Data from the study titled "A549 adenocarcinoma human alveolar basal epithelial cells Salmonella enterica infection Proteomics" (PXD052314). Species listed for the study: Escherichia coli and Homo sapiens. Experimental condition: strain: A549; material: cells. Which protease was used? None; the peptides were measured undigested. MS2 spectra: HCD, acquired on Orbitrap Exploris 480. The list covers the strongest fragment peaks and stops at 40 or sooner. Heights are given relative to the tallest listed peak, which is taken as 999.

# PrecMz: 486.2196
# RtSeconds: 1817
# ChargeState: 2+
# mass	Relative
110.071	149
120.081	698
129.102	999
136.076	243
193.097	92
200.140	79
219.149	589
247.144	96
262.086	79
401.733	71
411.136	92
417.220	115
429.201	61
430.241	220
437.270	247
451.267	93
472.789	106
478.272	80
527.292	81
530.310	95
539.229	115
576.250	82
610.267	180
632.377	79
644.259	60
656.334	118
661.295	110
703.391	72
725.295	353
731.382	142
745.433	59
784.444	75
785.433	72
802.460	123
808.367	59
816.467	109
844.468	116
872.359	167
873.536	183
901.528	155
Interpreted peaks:
- 411.136: y3 +NM[Oxidation]M
- 539.229: y4 +K
- 610.267: y5 +A
- 725.295: y6 +D
- 872.359: y7 +F
- 247.144: b2 +VF
- 661.295: y6-CH4SO
- 808.367: y7-CH4SO
- 219.149: a2
- 120.081: imm(F)
Assignment: VFDAKNM[Oxidation]M [75%]; else VFDAKNMM[Oxidation] [20%]
Organism: Homo sapiens | Neutral mass: 970.425 Da